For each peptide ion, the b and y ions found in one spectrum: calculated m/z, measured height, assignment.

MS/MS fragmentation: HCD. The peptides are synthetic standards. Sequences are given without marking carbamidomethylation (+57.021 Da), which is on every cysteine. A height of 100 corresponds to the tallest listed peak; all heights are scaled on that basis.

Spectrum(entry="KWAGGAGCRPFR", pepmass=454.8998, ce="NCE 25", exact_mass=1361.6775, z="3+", Mz=[158.094,175.119,210.124,288.174,315.182,386.219,396.700,419.240,432.219,460.730,472.730,489.240,500.262,524.759,571.299,594.790,617.799,628.320,977.473], rel_int=[1,2,1,1,2,1,1,2,1,1,1,11,1,67,1,1,100,1,1], assignment=["b2 2+","y1","y3 2+","y4 2+","b2","b3","y6 2+","y3","y7 2+","y8 2+","b9 2+","y9 2+","b5","y10 2+","b6","b11 2+","y11 2+","b7","y9"])

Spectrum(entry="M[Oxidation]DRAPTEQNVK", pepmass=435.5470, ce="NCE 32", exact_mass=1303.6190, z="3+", Mz=[147.113,210.089,245.608,246.181,263.070,294.134,344.658,360.224,408.217,409.179,419.171,488.283,490.208,521.786,579.299,617.325,688.308,718.373,815.426,817.351], rel_int=[59,8,14,22,3,9,6,29,73,10,32,41,100,12,32,75,11,47,10,8], assignment=["y1","b3 2+","b4 2+","y2","b2","b5 2+","b6 2+","y3","y7 2+","b7 2+","b3","y4","b4","y9 2+","y10 2+","y5","b6","y6","y7","b7"])

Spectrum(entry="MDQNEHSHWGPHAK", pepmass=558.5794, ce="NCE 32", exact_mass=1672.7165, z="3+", Mz=[147.113,218.150,247.075,348.185,355.209,375.133,416.714,452.262,460.230,490.188,509.283,528.760,593.281,611.738,618.219,650.302,660.265,695.362,714.332,728.794,764.313,771.845,832.421,842.310,919.453,979.369,1056.512,1165.448,1185.555,1222.469,1299.598], rel_int=[8,15,19,2,7,4,3,13,6,2,27,15,8,2,1,30,2,29,21,4,2,100,14,2,17,2,8,1,3,1,1], assignment=["y1","y2","b2","y6 2+","y3","b3","y7 2+","y4","y8 2+","b8 2+","y5","y9 2+","y10 2+","b10 2+","b5","y11 2+","b11 2+","y6","y12 2+","b12 2+","b13 2+","y13 2+","y7","b7","y8","b8","y9","b9","y10","b10","y11"])

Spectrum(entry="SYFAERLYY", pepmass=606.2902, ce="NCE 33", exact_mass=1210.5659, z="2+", Mz=[182.081,251.103,345.145,377.680,398.171,469.208,481.243,614.330,743.372,754.352,814.409,867.436,961.478,1030.499], rel_int=[23,25,6,2,5,1,1,8,22,15,78,12,100,8], assignment=["y1","b2","y2","b6 2+","b3","b4","y7 2+","y4","y5","b6","y6","b7","y7","b8"])